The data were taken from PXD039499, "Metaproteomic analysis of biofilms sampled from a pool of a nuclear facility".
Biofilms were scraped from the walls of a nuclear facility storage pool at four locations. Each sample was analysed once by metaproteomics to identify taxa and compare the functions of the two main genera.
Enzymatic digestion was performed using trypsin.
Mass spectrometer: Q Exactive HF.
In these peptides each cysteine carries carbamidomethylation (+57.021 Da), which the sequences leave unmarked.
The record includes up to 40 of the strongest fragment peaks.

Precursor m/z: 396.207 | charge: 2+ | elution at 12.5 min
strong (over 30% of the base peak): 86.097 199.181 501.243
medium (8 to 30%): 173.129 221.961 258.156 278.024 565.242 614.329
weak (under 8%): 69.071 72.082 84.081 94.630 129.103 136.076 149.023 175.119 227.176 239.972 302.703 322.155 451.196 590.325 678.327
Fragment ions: y1 +R at 175.119, y2 +M(+15.99) at 322.155, y5 +DGA at 565.242, y6 +I at 678.327, b2 +LI at 227.176, y2-CH4SO at 258.156, y5-CH4SO at 501.243, y6-CH4SO at 614.329, a2 at 199.181, imm L/I at 86.097
Call: LIDGAM(+15.99)R (tentative) or LIDSMGR (doubtful) or LLGEM(+15.99)GR (doubtful)